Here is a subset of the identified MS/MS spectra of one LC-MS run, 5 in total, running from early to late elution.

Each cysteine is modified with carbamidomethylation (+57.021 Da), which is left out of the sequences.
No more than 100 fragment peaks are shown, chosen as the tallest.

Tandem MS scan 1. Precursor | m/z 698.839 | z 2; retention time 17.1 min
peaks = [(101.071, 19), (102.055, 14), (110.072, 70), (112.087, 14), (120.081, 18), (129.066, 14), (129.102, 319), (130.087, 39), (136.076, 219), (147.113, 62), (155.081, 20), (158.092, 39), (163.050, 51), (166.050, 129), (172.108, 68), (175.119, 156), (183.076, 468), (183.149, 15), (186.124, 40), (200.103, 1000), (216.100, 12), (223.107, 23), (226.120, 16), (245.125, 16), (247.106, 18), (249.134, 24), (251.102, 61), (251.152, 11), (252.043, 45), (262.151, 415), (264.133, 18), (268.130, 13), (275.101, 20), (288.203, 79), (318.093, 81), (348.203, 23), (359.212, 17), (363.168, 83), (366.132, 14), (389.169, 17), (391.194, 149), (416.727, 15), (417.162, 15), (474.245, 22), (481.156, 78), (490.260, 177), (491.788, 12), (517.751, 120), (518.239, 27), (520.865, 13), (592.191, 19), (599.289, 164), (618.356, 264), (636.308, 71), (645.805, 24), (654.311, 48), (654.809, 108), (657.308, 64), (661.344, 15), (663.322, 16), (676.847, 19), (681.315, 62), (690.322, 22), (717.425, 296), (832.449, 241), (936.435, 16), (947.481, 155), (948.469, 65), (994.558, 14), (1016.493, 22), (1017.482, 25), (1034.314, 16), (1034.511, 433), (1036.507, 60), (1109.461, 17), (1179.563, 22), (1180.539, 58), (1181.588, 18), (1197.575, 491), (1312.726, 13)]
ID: AQYSDDVKVESR
Probability: 99%
Other candidates: n/a
Mods: none
Calculated mass: 1395.6630 Da
Share of listed intensity explained: 78%
Fragment assignments:
175.119 y_1+
262.151 y_2+
391.194 y_3+
490.260 y_4+
618.356 y_5+
717.425 y_6+
359.212 y_6++
832.449 y_7+
416.727 y_7++
947.481 y_8+
474.245 y_8++
1034.511 y_9+
517.751 y_9++
1197.575 y_10+
599.289 y_10++
663.322 y_11++
200.103 b_2+
363.168 b_3+
158.092 y_1-NH3+
245.125 y_2-NH3+
1016.493 y_9-H2O+
1017.482 y_9-NH3+
1179.563 y_10-H2O+
1180.539 y_10-NH3+
654.311 y_11-H2O++
654.809 y_11-NH3++
183.076 b_2-NH3+
172.108 a_2+
690.322 p-NH3++
223.107 int YS-CO
251.102 int YS
318.093 int SDD
366.132 int YSD
417.162 int SDDV
481.156 int YSDD
101.071 Q immonium
102.055 E immonium
112.087 R-NH3 immonium
136.076 Y immonium

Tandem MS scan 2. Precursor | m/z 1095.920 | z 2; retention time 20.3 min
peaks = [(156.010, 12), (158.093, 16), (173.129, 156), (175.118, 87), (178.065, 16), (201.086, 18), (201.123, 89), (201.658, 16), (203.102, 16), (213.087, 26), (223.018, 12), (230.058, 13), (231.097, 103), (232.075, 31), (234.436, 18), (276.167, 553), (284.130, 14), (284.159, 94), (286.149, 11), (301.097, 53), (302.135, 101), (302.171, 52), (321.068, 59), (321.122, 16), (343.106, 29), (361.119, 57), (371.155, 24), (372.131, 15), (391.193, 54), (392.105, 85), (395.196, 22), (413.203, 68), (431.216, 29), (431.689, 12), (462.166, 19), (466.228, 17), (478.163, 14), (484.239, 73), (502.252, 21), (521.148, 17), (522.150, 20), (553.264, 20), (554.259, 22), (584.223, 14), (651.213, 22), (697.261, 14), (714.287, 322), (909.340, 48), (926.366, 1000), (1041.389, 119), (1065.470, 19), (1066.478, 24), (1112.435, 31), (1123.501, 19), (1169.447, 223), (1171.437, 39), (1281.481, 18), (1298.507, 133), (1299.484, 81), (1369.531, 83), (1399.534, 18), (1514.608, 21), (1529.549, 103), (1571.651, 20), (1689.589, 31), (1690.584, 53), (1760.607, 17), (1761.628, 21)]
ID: SLTEACCAEGADPDCYDTR
Probability: 99%
Other candidates: n/a
Mods: only the fixed ones
Calculated mass: 2189.8300 Da
Share of listed intensity explained: 87%
Fragment assignments:
175.118 y_1+
276.167 y_2+
391.193 y_3+
554.259 y_4+
714.287 y_5+
926.366 y_7+
1041.389 y_8+
1112.435 y_9+
1169.447 y_10+
1298.507 y_11+
1369.531 y_12+
1529.549 y_13+
1689.589 y_14+
1760.607 y_15+
201.123 b_2+
302.171 b_3+
431.216 b_4+
502.252 b_5+
158.093 y_1-NH3+
697.261 y_5-NH3+
909.340 y_7-NH3+
1281.481 y_11-NH3+
284.159 b_3-H2O+
413.203 b_4-H2O+
484.239 b_5-H2O+
173.129 a_2+
201.086 int EA
203.102 int TE-CO
213.087 int DP
231.097 int TE
232.075 int AC
302.135 int TEA
321.068 int CC
343.106 int EAC-H2O
361.119 int EAC
392.105 int ACC
462.166 int TEAC
521.148 int EACC
1690.584 y_14+ isotope

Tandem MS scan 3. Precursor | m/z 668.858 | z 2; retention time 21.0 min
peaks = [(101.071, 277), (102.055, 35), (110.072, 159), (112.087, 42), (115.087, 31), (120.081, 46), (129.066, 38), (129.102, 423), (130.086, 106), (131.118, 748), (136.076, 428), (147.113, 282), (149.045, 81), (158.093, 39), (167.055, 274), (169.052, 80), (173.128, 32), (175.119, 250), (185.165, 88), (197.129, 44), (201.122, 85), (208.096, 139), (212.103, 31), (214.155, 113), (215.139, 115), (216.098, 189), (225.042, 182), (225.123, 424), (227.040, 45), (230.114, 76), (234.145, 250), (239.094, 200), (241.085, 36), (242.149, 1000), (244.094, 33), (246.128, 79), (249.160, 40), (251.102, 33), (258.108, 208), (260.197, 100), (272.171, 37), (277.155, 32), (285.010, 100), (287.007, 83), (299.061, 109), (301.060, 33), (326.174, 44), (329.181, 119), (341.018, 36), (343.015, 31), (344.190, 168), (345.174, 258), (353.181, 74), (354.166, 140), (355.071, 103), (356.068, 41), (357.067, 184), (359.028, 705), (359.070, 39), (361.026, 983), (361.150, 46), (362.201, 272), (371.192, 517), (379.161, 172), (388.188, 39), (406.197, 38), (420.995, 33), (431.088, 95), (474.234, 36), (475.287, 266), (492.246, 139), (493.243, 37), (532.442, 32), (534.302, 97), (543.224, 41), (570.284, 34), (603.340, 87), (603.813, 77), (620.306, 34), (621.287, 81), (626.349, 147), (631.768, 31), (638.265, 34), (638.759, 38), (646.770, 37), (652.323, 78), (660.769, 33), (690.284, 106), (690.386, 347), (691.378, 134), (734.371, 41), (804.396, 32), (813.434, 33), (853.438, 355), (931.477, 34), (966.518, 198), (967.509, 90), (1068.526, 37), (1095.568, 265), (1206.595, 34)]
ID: IQEIYSQIQSK
Probability: 99%
Other candidates: n/a
Mods: none
Calculated mass: 1335.7034 Da
Share of listed intensity explained: 45%
Fragment assignments:
147.113 y_1+
234.145 y_2+
362.201 y_3+
475.287 y_4+
603.340 y_5+
853.438 y_7+
966.518 y_8+
1095.568 y_9+
242.149 b_2+
371.192 b_3+
734.371 b_6+
129.102 y_1-H2O+
130.086 y_1-NH3+
344.190 y_3-H2O+
345.174 y_3-NH3+
1206.595 y_10-NH3+
225.123 b_2-NH3+
353.181 b_3-H2O+
354.166 b_3-NH3+
214.155 a_2+
329.181 int SQI
361.150 int YSQ-H2O
379.161 int YSQ
388.188 int EIY-H2O
406.197 int EIY
492.246 int IYSQ
101.071 Q immonium
102.055 E immonium
136.076 Y immonium

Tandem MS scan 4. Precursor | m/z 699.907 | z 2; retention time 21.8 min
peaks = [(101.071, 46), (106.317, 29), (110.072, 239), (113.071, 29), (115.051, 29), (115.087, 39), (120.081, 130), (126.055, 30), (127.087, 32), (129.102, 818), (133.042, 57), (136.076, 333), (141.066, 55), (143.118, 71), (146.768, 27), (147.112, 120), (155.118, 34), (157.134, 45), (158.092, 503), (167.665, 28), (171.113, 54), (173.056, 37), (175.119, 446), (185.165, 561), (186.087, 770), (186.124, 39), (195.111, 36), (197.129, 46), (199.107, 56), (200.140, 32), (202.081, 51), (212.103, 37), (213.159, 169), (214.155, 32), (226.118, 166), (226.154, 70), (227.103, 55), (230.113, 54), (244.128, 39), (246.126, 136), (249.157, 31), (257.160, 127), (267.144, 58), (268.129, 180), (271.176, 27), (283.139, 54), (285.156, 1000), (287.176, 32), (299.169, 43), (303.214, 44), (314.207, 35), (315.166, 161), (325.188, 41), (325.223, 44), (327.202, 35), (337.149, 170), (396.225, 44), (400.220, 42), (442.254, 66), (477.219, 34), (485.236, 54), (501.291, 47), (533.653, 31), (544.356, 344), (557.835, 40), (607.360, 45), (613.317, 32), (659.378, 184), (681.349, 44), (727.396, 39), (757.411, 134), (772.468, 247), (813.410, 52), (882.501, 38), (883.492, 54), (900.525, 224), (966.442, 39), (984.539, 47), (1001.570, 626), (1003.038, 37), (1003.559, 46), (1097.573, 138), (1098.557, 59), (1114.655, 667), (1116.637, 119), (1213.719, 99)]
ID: NAVLTQIDQIKR
Probability: 99%
Other candidates: n/a
Mods: none
Calculated mass: 1397.7991 Da
Share of listed intensity explained: 61%
Fragment assignments:
175.119 y_1+
303.214 y_2+
544.356 y_4+
659.378 y_5+
772.468 y_6+
900.525 y_7+
1001.570 y_8+
501.291 y_8++
1114.655 y_9+
557.835 y_9++
1213.719 y_10+
607.360 y_10++
186.087 b_2+
285.156 b_3+
883.492 y_7-NH3+
442.254 y_7-NH3++
984.539 y_8-NH3+
267.144 b_3-H2O+
268.129 b_3-NH3+
158.092 a_2+
257.160 a_3+
143.118 int AV-CO
171.113 int AV
185.165 int VL-CO
212.103 int TQ-H2O
213.159 int VL
230.113 int TQ
314.207 int VLT
485.236 int QIDQ
101.071 Q immonium

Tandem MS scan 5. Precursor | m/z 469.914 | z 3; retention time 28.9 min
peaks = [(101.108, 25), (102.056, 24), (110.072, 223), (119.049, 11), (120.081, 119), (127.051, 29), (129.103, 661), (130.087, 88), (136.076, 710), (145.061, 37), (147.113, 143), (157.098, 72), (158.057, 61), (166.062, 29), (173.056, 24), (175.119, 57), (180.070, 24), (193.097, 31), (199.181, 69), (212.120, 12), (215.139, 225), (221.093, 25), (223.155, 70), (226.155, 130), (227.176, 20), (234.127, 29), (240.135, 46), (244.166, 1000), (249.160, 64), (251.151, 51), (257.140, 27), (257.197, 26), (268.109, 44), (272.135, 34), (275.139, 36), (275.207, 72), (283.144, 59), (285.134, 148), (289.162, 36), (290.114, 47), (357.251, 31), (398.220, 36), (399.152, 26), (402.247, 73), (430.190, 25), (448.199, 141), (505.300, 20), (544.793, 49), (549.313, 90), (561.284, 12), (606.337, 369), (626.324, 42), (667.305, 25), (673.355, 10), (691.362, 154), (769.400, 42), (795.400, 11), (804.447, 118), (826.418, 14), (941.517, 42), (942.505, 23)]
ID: (+43.01)-LYFHIGETEKK
Probability: 99%
Other candidates: n/a
Mods: carbamylation on the N-terminus
Calculated mass: 1406.7194 Da
Share of listed intensity explained: 51%
Fragment assignments:
147.113 y_1+
275.207 y_2+
505.300 y_4+
691.362 y_6+
804.447 y_7+
941.517 y_8+
544.793 y_9++
626.324 y_10++
157.098 b_1+
130.087 y_1-NH3+
257.197 y_2-H2O+
673.355 y_6-H2O+
129.103 a_1+
223.155 int HI-CO
251.151 int HI
257.140 int FH-CO
285.134 int FH
398.220 int FHI
448.199 int YFH
561.284 int YFHI
101.108 K immonium
102.056 E immonium
110.072 H immonium
120.081 F immonium
136.076 Y immonium

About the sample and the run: Sample species: Homo sapiens. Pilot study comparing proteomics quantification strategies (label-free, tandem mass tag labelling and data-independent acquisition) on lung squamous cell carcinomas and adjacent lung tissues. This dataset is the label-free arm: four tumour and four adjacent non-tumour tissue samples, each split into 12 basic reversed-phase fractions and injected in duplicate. Spectra were acquired by HCD fragmentation.